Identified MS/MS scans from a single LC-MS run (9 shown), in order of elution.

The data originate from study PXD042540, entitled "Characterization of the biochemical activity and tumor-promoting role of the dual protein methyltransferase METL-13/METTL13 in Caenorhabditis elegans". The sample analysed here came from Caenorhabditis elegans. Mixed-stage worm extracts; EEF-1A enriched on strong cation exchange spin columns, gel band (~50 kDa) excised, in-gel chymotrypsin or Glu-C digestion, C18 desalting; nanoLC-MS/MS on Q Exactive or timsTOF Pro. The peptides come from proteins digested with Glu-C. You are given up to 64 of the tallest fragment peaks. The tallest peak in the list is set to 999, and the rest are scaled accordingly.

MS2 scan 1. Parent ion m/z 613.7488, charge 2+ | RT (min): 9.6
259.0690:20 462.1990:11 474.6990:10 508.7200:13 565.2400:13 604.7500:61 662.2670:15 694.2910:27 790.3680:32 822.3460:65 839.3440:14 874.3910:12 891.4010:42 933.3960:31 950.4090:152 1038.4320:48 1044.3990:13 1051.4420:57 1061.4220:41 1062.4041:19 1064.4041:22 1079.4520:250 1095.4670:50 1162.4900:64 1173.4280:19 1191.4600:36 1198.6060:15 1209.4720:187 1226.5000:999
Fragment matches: {"prec": 1226.5000, "b9": 1079.4520, "b8": 950.4090, "b7": 822.3460, "prec-H2O++": 604.7500, "y9": 1095.4670, "y8": 1038.4320, "y7": 891.4010, "b9-H2O": 1061.4220, "y6": 790.3680, "b8-NH3": 933.3960, "b6": 694.2910, "b9-NH3": 1062.4041, "y5": 662.2670, "b5": 565.2400, "y7-NH3": 874.3910}
Possible sequences: {"MGM[Oxidation]TKEQQEE": 0.99}
Molecular formula: C47H79N13O21S2
Precursor error: -10.1 ppm
Cleavages seen: 9 of 9
Stretches of unproven order: none

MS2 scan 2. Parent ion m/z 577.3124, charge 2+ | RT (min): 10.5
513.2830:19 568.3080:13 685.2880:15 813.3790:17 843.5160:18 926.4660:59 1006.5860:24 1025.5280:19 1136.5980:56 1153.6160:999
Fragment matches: {"y7": 926.4660, "b8": 1006.5860, "y8": 1025.5280, "b7": 843.5160, "y6": 813.3790, "y5": 685.2880, "prec-H2O++": 568.3080}
Possible sequences: {"KVIKKMDYE": 0.90}
Molecular formula: C52H88N12O15S
Precursor error: -9.6 ppm
Cleavages seen: 6 of 8
Stretches of unproven order: K5-D7

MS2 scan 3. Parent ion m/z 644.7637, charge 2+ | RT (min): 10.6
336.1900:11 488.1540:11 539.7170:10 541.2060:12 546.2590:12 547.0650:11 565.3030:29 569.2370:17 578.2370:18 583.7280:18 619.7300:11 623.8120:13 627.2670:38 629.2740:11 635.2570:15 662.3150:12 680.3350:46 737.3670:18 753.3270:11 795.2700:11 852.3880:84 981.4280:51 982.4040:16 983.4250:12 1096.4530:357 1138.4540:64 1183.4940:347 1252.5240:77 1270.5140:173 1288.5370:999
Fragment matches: {"prec": 1288.5370, "b11": 1096.4530, "b12": 1183.4940, "b9": 852.3880, "b10": 981.4280, "b7": 680.3350, "b6": 565.3030, "b8": 737.3670, "b7-H2O": 662.3150, "y8": 795.2700, "b11-H2O++": 539.7170}
Possible sequences: {"VHVGTADGDEDSS": 0.99}
Molecular formula: C50H77N15O25
Precursor error: -6.7 ppm
Cleavages seen: 8 of 12
Stretches of unproven order: V1-T5

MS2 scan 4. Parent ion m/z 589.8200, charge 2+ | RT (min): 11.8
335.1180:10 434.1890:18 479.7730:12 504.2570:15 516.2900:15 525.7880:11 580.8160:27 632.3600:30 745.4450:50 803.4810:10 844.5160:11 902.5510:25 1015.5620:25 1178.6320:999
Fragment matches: {"prec": 1178.6320, "y6": 745.4450, "y5": 632.3600, "prec-H2O++": 580.8160, "b8": 902.5510, "y9": 1015.5620, "y4": 504.2570, "b9++": 516.2900, "y8++": 479.7730, "y7": 844.5160, "b7": 803.4810}
Possible sequences: {"YGNVIKKVEE": 0.99}
Molecular formula: C53H87N13O17
Precursor error: -7.5 ppm
Cleavages seen: 9 of 9
Stretches of unproven order: none

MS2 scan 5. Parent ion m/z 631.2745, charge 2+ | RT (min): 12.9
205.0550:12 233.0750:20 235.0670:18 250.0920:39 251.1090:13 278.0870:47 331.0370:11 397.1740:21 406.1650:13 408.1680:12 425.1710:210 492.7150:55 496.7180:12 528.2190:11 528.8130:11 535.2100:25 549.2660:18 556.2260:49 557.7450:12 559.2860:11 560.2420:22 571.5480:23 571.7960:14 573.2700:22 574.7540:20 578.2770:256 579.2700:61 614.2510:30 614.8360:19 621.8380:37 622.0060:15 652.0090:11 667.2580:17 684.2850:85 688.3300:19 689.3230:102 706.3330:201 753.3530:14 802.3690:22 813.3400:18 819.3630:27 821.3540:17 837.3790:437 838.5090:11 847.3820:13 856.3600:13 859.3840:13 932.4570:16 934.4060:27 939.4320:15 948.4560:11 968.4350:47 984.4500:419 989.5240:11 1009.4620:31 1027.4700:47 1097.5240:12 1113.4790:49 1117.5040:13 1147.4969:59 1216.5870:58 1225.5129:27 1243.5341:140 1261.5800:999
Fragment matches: {"y8": 837.3790, "y9": 984.4500, "y6": 578.2770, "y7": 706.3330, "y7-NH3": 689.3230, "b5": 684.2850, "y10": 1147.4969, "b4": 556.2260, "b9": 1027.4700, "b9-H2O": 1009.4620, "y8-H2O": 819.3630, "y7-H2O": 688.3300, "b5-NH3": 667.2580, "b10++": 557.7450}
Possible sequences: {"NYFMQGKSASE": 0.99}
Molecular formula: C54H80N14O19S
Precursor error: -8.0 ppm
Cleavages seen: 7 of 10
Stretches of unproven order: G6-A9

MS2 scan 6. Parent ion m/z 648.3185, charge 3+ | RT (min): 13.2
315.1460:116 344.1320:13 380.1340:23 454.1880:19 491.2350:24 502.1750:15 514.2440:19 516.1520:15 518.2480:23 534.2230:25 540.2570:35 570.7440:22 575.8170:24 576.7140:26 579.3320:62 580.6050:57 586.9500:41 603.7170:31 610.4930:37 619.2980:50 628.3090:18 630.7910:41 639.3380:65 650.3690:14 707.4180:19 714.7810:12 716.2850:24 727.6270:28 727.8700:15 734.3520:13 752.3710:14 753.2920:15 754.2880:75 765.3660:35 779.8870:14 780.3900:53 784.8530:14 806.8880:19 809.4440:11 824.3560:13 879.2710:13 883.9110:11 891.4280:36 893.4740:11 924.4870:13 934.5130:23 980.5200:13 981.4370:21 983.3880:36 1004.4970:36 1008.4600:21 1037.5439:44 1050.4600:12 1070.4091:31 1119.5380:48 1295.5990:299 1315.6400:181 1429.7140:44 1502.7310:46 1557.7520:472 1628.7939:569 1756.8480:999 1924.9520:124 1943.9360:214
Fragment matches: {"y17": 1756.8480, "y16": 1628.7939, "y15": 1557.7520, "y12": 1315.6400, "y10": 1119.5380, "y13": 1429.7140, "y8": 891.4280, "y9": 1004.4970, "b7": 628.3090}
Possible sequences: {"SVQAGANPVDLDAADKRSE": 0.90}
Molecular formula: C79H131N25O32
Precursor error: -2.8 ppm
Cleavages seen: 8 of 18
Stretches of unproven order: S1-V2, G5-A6, P8-V9, D12-E19

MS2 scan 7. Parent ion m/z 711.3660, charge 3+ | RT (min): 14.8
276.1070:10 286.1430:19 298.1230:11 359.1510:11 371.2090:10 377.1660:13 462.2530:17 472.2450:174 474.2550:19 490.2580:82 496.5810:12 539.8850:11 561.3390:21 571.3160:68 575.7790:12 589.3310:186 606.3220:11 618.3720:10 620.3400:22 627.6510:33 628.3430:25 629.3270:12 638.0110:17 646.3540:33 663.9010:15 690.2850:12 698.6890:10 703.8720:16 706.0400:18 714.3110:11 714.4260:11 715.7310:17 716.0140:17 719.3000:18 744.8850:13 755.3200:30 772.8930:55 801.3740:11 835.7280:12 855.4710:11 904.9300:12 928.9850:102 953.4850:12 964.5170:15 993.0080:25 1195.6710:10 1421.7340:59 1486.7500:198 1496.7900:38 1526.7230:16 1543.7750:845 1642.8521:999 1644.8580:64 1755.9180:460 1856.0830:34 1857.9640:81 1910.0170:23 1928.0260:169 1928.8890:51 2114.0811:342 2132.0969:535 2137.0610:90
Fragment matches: {"y16": 1642.8521, "y15": 1543.7750, "prec": 2132.0969, "y17": 1755.9180, "y14": 1486.7500, "b6": 589.3310, "y19": 1928.0260, "y18++": 928.9850, "b5": 490.2580, "b6-H2O": 571.3160, "b7": 646.3540, "b7-H2O": 628.3430, "b20++": 993.0080, "y19-H2O": 1910.0170, "a6": 561.3390, "y15-NH3": 1526.7230, "y19++": 964.5170, "y12-H2O++": 629.3270}
Possible sequences: {"GFATIVGPNTVQAKKNDGSVE": 0.90}
Molecular formula: C92H150N26O32
Precursor error: -6.9 ppm
Cleavages seen: 7 of 20
Stretches of unproven order: G1-F2, P8-V20

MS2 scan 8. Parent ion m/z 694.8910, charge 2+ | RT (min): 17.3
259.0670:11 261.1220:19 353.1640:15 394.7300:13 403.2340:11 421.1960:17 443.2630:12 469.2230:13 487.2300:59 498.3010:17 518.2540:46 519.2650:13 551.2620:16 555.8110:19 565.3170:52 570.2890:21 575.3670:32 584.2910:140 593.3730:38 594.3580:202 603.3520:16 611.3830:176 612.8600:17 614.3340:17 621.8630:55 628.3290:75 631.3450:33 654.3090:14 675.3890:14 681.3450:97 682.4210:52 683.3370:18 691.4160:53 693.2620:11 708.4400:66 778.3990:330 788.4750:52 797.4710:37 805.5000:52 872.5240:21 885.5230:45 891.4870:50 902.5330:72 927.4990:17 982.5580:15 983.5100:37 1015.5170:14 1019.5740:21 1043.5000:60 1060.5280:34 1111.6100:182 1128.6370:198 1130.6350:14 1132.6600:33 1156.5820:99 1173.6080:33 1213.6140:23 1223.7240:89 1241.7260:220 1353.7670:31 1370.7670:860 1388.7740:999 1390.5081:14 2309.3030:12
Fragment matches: {"prec": 1388.7740, "y7": 778.3990, "b11": 1241.7260, "b5-NH3": 594.3580, "b10": 1128.6370, "b10-NH3": 1111.6100, "b5": 611.3830, "y5": 584.2910, "y6": 681.3450, "b11-H2O": 1223.7240, "b8": 902.5330, "b6": 708.4400, "y11-H2O++": 621.8630, "b6-NH3": 691.4160, "b7": 805.5000, "b7-NH3": 788.4750, "y8": 891.4870, "b8-NH3": 885.5230, "b5-H2O": 593.3730, "internal-PPPPEI": 631.3450, "y10": 1132.6600, "y9": 1019.5740, "b10-H2O++": 555.8110, "b11-NH3++": 612.8600, "b4": 498.3010, "b9-NH3": 982.5580, "b7-NH3++": 394.7300, "y4-H2O": 469.2230, "b8-NH3++": 443.2630}
Possible sequences: {"QQLKIPPPPEIE": 0.99}
Molecular formula: C64H105N15O19
Precursor error: -2.6 ppm
Cleavages seen: 9 of 11
Stretches of unproven order: P9-E10

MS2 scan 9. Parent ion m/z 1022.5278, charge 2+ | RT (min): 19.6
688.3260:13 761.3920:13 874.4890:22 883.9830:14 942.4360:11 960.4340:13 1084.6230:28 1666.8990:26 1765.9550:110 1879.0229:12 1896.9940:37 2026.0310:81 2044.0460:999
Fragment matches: {"prec": 2044.0460, "b17": 1765.9550, "b18": 1896.9940, "y9": 1084.6230, "b16": 1666.8990, "y7": 874.4890, "b10": 960.4340, "y6": 761.3920, "b7": 688.3260, "b18-H2O": 1879.0229, "b10-H2O": 942.4360}
Possible sequences: {"TTATQNANSAPLLRNLVME": 0.90}
Molecular formula: C85H146N26O30S
Precursor error: -0.4 ppm
Cleavages seen: 7 of 18
Stretches of unproven order: T1-A7, N8-A10, P11-L12, R14-L16